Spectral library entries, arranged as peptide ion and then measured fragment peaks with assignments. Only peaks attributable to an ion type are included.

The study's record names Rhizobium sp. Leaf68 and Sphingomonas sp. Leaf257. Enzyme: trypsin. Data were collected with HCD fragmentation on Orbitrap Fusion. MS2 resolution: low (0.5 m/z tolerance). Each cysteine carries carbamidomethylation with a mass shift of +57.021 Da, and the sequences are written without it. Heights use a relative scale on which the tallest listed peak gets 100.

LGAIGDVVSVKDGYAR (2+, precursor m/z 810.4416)
> 171.07, 45 = b2
> 175.10, 27 = y1
> 242.13, 100 = b3
> 327.23, 39 = a4
> 355.23, 17 = b4
> 384.22, 16 = a5
> 409.35, 16 = y3
> 466.22, 65 = y4
> 467.25, 24 = y4 13C
> 509.34, 16 = b6-H2O
> 527.41, 27 = b6
> 581.31, 44 = y5
> 582.35, 16 = y5 13C
> 605.09, 16 = y11²⁺
> 626.38, 65 = b7
> 633.51, 63 = y12²⁺
> 690.12, 74 = y13²⁺
> 709.40, 51 = y6
> 725.37, 26 = b8 or y14²⁺
> 754.01, 44 = y15²⁺
> 801.52, 16 = precursor-H2O²⁺
> 812.53, 20 = b9
> 895.49, 90 = y8
> 896.49, 51 = y8 13C
> 994.56, 73 = y9
> 995.59, 51 = y9 13C
> 1093.63, 24 = y10
Probability: 0.99

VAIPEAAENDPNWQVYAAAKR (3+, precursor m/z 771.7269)
> 143.11, 12 = a2
> 159.07, 27 = imm W
> 171.07, 43 = b2
> 175.13, 11 = y1
> 284.17, 9 = b3
> 340.28, 18 = y6²⁺
> 374.28, 9 = y3
> 389.83, 8 = y7²⁺
> 445.29, 19 = y4
> 499.32, 14 = y5-NH3
> 516.33, 27 = y5
> 546.95, 10 = y9²⁺
> 652.50, 81 = y11²⁺
> 677.57, 100 = y18³⁺
> 679.43, 55 = y6
> 680.39, 17 = y6 13C
> 710.34, 12 = y12²⁺
> 715.22, 7 = y19³⁺
> 766.82, 7 = y13²⁺
> 778.47, 33 = y7
> 779.42, 13 = y7 13C
> 831.61, 15 = y14²⁺
> 867.11, 27 = y15²⁺
> 902.69, 53 = y16²⁺
> 906.53, 28 = y8
> 907.51, 11 = y8 13C
> 966.91, 10 = y17²⁺
> 1015.65, 84 = y18²⁺
Probability: 0.99

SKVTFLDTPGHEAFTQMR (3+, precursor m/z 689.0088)
> 120.16, 14 = imm F
> 157.11, 30 = y1-H2O
> 175.16, 27 = y1
> 198.15, 12 = b2-H2O
> 216.16, 86 = b2
> 297.19, 36 = b3-H2O
> 315.24, 49 = b3
> 510.31, 31 = y8²⁺
> 587.38, 100 = y10²⁺
> 637.99, 70 = y11²⁺
> 682.51, 38 = y5
> 683.58, 12 = y5 13C
> 695.30, 17 = y12²⁺
> 752.05, 56 = y13²⁺
> 753.36, 50 = y6
> 825.72, 62 = y14²⁺
> 876.06, 100 = y15²⁺
> 882.42, 38 = y7
> 883.44, 19 = y7 13C
> 925.62, 72 = y16²⁺
> 1019.47, 13 = y8
> 1076.52, 12 = y9
> 1173.48, 18 = y10
Probability: 0.99

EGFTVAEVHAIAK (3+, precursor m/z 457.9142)
> 120.12, 100 = imm F
> 129.09, 19 = y1-H2O
> 147.08, 15 = y1
> 169.04, 15 = b2-H2O
> 187.11, 6 = b2
> 201.13, 35 = y2-NH3
> 218.18, 14 = y2
> 270.26, 14 = y5²⁺
> 316.10, 6 = b3-H2O
> 319.79, 23 = y6²⁺
> 331.27, 8 = y3
> 375.29, 20 = y7-H2O²⁺
> 384.33, 11 = y7²⁺ or y4-H2O
> 402.30, 21 = y4
> 403.27, 4 = y4 13C
> 417.22, 21 = b4-H2O or b8²⁺
> 419.87, 74 = y8²⁺
> 469.36, 18 = y9²⁺
> 519.88, 5 = y10²⁺
> 539.33, 32 = y5
> 540.31, 6 = y5 13C
> 638.45, 28 = y6
> 639.42, 6 = y6 13C
> 767.46, 19 = y7
> 768.48, 5 = y7 13C
> 838.52, 38 = y8
> 839.50, 8 = y8 13C
Probability: 0.99

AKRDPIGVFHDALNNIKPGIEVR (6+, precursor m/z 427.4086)
> 120.11, 16 = imm F
> 175.16, 74 = y1
> 183.15, 45 = b2-NH3
> 200.16, 31 = b2
> 202.15, 16 = y3²⁺
> 236.24, 79 = b4²⁺
> 257.18, 16 = y2-NH3
> 274.20, 100 = y2
> 335.84, 18 = y6²⁺
> 341.28, 24 = b6²⁺
> 356.30, 13 = b3
> 403.25, 76 = y3
> 404.23, 17 = y3 13C
> 413.08, 93 = b11³⁺
> 419.36, 16 = b8²⁺
> 436.72, 46 = b12³⁺
> 471.29, 69 = b4
> 472.24, 14 = b4 13C
> 493.02, 18 = b9²⁺
> 556.34, 15 = y5-NH3
> 561.48, 20 = b10²⁺
> 573.34, 20 = y5
> 618.78, 33 = b11²⁺
> 627.32, 13 = y17³⁺ or y11²⁺
> 654.62, 84 = b12²⁺
> 670.46, 49 = y6
> 671.45, 14 = y6 13C
> 711.10, 32 = b13²⁺
> 767.78, 32 = b14²⁺
> 825.19, 30 = b15²⁺
> 837.48, 17 = b8
Probability: 0.99